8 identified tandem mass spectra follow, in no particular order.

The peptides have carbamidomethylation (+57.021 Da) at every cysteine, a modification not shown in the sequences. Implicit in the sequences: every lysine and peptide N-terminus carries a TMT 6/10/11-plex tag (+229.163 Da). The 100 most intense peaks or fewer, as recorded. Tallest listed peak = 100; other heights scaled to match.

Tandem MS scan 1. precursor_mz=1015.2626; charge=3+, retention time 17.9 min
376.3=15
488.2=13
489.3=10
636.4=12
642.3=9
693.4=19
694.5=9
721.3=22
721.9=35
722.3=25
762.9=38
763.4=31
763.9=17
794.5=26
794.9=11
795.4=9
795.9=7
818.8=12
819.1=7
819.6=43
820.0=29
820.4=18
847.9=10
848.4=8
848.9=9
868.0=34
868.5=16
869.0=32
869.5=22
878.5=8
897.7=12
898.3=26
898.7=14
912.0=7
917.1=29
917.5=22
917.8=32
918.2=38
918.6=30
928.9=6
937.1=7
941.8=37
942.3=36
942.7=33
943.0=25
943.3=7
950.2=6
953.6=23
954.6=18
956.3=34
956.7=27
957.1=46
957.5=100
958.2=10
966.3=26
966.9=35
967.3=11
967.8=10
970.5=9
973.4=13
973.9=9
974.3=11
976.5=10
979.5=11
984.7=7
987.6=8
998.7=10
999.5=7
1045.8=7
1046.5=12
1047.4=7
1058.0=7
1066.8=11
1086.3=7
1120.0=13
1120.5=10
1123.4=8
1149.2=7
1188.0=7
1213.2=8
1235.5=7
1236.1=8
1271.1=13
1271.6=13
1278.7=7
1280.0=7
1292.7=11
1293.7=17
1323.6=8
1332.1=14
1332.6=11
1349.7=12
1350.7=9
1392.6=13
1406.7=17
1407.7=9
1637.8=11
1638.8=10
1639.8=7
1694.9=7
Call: GFALLFYLEQLLGGPEIFLGFLK
Reliability: fairly high
Assigned peaks: y1 376.3 | y3 636.4 | y4 693.4 | y4 iso1 694.5 | b11^2 762.9 | b12^2 819.6 | b13^2 847.9 | b6 878.5 | y6 953.6 | b17^2 1046.5 | y7 1066.8 | b18^2 1120.0 | y9 1292.7 | y10 1349.7 | y10 iso1 1350.7 | y11 1406.7 | y11 iso1 1407.7 | b12 1637.8 | b12 iso1 1638.8 | b13 1694.9

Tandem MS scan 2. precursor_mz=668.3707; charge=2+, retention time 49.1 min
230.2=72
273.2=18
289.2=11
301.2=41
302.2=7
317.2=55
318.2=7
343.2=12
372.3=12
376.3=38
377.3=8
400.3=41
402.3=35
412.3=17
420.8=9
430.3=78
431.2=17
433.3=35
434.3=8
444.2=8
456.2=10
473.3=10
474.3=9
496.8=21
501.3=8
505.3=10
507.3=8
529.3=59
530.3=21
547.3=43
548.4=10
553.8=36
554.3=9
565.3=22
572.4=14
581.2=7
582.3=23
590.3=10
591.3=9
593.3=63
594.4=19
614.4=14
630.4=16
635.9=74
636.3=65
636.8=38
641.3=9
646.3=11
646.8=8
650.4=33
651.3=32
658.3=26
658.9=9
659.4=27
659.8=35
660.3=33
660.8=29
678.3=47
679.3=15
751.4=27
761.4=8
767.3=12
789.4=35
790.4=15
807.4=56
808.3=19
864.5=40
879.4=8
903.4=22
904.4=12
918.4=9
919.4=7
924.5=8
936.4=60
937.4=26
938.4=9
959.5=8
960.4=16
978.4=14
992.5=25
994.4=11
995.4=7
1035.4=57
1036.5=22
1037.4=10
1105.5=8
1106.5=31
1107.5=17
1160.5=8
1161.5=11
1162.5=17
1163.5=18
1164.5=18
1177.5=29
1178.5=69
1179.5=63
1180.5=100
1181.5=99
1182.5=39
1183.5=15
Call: AVEEMNGK
Reliability: high
Assigned peaks: a1 273.2 | b1 301.2 | a2 372.3 | y1 376.3 | y1 iso1 377.3 | b2 400.3 | y2 433.3 | y2 iso1 434.3 | a3 501.3 | b3 529.3 | y3 547.3 | y3 iso1 548.4 | a4 630.4 | b4 658.3 | p-H2O^2 659.4 | y4 678.3 | y4 iso1 679.3 | a5 761.4 | b5 789.4 | y5 807.4 | y5 iso1 808.3 | b6 903.4 | b6 iso1 904.4 | y6 936.4 | y6 iso1 937.4 | b7 960.4 | y7 1035.4 | y7 iso1 1036.5

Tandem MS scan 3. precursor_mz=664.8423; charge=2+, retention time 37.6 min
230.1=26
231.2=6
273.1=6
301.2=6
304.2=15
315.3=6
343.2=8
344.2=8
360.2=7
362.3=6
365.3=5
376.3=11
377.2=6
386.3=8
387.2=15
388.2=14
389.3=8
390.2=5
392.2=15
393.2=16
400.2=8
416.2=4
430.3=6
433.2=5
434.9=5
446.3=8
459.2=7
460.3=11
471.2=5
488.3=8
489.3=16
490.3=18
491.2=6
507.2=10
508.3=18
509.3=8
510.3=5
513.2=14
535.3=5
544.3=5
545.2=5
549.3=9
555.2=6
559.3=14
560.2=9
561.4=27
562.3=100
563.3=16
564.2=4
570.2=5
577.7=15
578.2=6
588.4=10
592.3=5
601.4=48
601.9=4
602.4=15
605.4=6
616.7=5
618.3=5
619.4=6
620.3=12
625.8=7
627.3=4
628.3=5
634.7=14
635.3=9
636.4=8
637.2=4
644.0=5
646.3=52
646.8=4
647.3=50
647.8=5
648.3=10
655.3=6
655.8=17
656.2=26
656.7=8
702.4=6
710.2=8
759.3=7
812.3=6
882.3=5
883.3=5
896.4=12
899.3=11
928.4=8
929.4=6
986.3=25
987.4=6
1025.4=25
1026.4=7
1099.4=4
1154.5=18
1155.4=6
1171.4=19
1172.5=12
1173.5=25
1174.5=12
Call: LSSANGHEER
Reliability: high
Assigned peaks: y2 304.2 | a1 315.3 | b1 343.2 | y3-NH3 416.2 | b2 430.3 | y3 433.2 | a3 489.3 | b4 588.4 | y5 627.3 | p-H2O^2 655.8 | b5 702.4 | b6 759.3 | y7 812.3 | y8-NH3 882.3 | b7 896.4 | y8 899.3 | y9 986.3 | y9 iso1 987.4 | b8 1025.4 | b8 iso1 1026.4 | b9 1154.5 | b9 iso1 1155.4

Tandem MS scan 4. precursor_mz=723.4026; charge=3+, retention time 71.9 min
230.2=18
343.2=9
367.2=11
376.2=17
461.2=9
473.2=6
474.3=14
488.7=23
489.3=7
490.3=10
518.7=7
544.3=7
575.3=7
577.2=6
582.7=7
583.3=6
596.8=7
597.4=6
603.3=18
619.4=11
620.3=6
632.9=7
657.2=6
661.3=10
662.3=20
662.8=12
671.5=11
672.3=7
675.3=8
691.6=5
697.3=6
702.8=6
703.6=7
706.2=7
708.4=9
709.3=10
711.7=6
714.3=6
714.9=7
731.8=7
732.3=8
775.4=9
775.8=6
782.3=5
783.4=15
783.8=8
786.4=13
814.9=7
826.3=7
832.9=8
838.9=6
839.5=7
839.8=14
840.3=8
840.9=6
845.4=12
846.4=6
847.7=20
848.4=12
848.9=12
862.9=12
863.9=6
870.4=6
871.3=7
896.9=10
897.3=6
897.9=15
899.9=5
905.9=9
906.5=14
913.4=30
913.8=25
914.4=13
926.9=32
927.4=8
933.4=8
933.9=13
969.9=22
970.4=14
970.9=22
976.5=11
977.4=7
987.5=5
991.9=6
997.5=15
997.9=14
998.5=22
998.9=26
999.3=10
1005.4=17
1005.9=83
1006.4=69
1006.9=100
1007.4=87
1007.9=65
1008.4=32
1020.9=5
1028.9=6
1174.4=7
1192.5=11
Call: LMEEIMSEKENK
Reliability: high
Assigned peaks: b1 343.2 | y1 376.2 | b2 474.3 | b6^2 or y4^2 488.7 | y2 490.3 | a3 575.3 | b3 603.3 | y3 619.4 | y7^2 662.3 | b4-H2O 714.3 | b4 732.3 | b9^2 775.4 | y9^2 783.4 | b10^2 840.3 | b5 845.4 | b5 iso1 846.4 | y10^2 848.4 | b11^2 896.9 | y11^2 913.4 | b6 or y4 976.5 | b8 or y6 1192.5

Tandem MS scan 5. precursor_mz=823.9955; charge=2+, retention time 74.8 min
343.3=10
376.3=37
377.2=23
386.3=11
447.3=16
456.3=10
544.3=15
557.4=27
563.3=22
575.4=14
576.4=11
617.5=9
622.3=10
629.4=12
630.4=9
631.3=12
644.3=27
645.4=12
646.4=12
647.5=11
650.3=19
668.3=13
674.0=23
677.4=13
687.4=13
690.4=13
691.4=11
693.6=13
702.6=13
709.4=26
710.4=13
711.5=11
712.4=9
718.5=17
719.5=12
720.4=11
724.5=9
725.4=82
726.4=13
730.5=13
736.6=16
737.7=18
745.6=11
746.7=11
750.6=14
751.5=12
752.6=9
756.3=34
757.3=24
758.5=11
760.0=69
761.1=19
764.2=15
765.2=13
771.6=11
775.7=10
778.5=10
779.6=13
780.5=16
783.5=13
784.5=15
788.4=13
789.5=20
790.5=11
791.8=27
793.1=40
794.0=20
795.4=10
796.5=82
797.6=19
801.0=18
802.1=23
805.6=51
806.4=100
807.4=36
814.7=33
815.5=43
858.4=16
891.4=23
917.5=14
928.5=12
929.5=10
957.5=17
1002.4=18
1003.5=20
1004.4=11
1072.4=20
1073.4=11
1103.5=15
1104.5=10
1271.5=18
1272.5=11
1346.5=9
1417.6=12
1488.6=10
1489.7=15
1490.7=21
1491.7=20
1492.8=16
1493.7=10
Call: GGSISVQVNSIK
Reliability: fairly high
Assigned peaks: y1 376.3 | b4 544.3 | b5 631.3 | y4 690.4 | b6 730.5 | y5 789.5 | y5 iso1 790.5 | p-H2O^2 814.7 | b7 858.4 | y6 917.5 | b8 957.5 | y8 1103.5 | y8 iso1 1104.5

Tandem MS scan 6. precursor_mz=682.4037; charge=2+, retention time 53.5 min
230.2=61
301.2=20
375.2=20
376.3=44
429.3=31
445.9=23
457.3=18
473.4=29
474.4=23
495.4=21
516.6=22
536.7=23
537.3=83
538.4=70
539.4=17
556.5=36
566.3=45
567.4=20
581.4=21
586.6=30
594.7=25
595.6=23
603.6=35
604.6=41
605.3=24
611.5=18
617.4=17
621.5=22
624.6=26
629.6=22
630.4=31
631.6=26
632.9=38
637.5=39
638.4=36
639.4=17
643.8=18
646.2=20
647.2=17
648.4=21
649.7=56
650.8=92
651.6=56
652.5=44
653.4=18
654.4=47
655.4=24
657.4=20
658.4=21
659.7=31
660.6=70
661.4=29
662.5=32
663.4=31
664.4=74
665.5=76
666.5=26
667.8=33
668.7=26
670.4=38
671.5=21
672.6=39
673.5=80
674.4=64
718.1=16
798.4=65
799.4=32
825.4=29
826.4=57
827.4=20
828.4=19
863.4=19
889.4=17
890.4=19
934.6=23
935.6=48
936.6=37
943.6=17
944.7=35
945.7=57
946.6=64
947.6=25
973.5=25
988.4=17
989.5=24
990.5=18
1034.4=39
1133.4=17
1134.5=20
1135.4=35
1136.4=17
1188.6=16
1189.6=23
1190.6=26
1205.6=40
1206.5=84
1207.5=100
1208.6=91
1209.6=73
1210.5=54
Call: AQHPNIVTVR
Reliability: fairly high
Assigned peaks: b1 301.2 | y3 375.2 | b2 429.3 | y4-NH3 457.3 | b3 566.3 | b3 iso1 567.4 | p-H2O^2 673.5 | y7 798.4 | y7 iso1 799.4 | b6 890.4 | y8 935.6 | b7 989.5 | b7 iso1 990.5 | b9 1189.6

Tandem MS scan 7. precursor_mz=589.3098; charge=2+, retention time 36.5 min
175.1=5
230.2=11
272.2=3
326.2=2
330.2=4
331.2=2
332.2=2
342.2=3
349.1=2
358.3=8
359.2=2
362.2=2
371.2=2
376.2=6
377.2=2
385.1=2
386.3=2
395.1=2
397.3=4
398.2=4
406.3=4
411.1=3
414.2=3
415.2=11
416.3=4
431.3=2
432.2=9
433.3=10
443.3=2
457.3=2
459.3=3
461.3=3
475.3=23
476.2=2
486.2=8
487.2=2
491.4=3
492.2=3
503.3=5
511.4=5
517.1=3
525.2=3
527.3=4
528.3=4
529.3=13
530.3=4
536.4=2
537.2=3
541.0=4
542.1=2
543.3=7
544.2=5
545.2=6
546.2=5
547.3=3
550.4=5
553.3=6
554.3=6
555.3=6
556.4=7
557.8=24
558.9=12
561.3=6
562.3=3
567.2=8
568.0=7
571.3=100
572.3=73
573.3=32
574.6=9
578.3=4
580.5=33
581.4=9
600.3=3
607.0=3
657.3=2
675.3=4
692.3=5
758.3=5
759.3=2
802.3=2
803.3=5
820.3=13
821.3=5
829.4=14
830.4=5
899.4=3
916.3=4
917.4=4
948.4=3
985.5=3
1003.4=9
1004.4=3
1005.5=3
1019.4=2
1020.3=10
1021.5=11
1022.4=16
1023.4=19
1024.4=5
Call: QQNGTASSR
Reliability: high
Assigned peaks: y1 175.1 | a1 330.2 | y3 349.1 | b1 358.3 | b1 iso1 359.2 | b2 486.2 | b2 iso1 487.2 | y5-H2O 503.3 | y6 578.3 | p-H2O^2 580.5 | b3 600.3 | b4 657.3 | y7-NH3 675.3 | y7 692.3 | b5 758.3 | b5 iso1 759.3 | y8-H2O 802.3 | y8-NH3 803.3 | y8 820.3 | y8 iso1 821.3 | b6 829.4 | b6 iso1 830.4 | b7-NH3 899.4 | b7 916.3 | b8-H2O 985.5 | b8 1003.4 | b8 iso1 1004.4

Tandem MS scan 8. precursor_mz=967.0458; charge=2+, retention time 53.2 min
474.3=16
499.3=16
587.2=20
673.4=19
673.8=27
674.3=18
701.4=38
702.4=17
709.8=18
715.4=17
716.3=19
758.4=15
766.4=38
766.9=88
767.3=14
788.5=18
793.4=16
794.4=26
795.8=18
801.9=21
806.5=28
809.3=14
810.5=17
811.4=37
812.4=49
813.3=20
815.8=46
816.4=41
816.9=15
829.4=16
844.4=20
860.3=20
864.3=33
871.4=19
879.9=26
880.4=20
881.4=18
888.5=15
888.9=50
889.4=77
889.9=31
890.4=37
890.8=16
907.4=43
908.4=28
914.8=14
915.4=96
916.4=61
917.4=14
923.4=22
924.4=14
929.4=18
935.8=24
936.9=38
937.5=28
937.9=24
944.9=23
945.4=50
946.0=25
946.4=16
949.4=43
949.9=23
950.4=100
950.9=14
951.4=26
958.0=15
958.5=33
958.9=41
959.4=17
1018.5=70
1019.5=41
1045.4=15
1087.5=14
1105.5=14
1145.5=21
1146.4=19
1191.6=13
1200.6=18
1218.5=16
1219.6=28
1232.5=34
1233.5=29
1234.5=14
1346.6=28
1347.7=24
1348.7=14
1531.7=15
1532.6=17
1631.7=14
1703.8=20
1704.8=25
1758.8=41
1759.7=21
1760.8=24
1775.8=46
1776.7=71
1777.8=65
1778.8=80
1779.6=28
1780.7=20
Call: NKSTESLQANVQR
Reliability: high
Assigned peaks: y5 587.2 | a2 673.4 | b2 701.4 | b2 iso1 702.4 | y6 715.4 | b10^2 766.4 | b3 788.5 | b11^2 815.8 | b4-H2O 871.4 | b4 889.4 | y8 915.4 | y8 iso1 916.4 | p-H2O^2 958.0 | p-NH3^2 958.9 | b5 1018.5 | b5 iso1 1019.5 | b6-H2O 1087.5 | b6 1105.5 | y10 1145.5 | y10 iso1 1146.4 | b7-H2O 1200.6 | b7 1218.5 | y11 1232.5 | y11 iso1 1233.5 | b8 1346.6 | b8 iso1 1347.7 | b10 1531.7 | b10 iso1 1532.6 | b12 1758.8 | b12 iso1 1759.7

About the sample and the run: The study's record names Homo sapiens and Bos taurus. The study maps C-terminal cyclic imide post-translational modifications in proteins and tests whether the E3 ligase adaptor cereblon recognises them as degrons. Proteomes of tissues (red blood cells, bovine lens) and human cell lines were profiled by TMT-labelled quantitative proteomics to see how cereblon regulates these modifications globally. Sample details: strain: HEK293T; material: cells. Digestion enzyme: trypsin. Precursors were fragmented using CID; instrument: Orbitrap Fusion Lumos. MS2 resolution: low (0.5 m/z tolerance).